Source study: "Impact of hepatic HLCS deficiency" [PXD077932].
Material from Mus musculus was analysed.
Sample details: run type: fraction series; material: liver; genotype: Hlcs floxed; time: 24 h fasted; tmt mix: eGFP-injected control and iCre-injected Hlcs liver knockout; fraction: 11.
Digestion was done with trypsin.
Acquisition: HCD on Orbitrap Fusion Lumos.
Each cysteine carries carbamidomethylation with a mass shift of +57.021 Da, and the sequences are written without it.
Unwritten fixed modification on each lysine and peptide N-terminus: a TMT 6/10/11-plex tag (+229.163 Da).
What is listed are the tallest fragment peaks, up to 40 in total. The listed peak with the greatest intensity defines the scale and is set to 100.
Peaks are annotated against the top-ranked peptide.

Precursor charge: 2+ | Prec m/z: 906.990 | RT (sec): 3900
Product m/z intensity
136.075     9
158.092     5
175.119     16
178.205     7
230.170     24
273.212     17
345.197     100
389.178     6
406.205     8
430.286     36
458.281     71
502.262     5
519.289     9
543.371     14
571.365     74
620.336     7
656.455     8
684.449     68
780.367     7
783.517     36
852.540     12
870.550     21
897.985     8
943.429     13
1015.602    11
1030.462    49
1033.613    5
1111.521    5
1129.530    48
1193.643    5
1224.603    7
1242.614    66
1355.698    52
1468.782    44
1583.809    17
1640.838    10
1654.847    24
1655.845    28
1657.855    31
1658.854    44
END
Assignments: 345.20 = b1+, 571.37 = b3+, 458.28 = b2+, 684.45 = b4+, 1242.61 = y11+, 1355.70 = y12+, 1030.46 = y9+, 1129.53 = y10+, 1468.78 = y13+, 430.29 = a2+, 783.52 = b5+, 230.17 = tag ion, 870.55 = b6+, 175.12 = y1+, 543.37 = a3+, 943.43 = y8+, 852.54 = b6-H2O+, 1015.60 = b7-H2O+, 136.08 = immonium Y, 519.29 = y5+, 406.21 = y4+, 897.99 = prec-H2O++, 656.46 = a4+, 780.37 = y7+, 620.34 = y6+, 1224.60 = y11-H2O+, 389.18 = y4-NH3+, 1111.52 = y10-H2O+, 1193.64 = b8+, 502.26 = y5-NH3+, 1033.61 = b7+, 158.09 = y1-NH3+
Match: DIILVSYCTLGSSR (prob. 99%)
PTMs: only the fixed ones
Elemental formula: C76[13C]4H134N19[15N]O25S
Monoisotopic mass: 1811.9654 Da
Intensity explained: 83%
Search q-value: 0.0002
Protein match: 3-alpha-hydroxysteroid dehydrogenase type 1 (Akr1c14, Q91WT7)
Protein positions: 210-223
Residues whose order the peaks leave open: G11-S13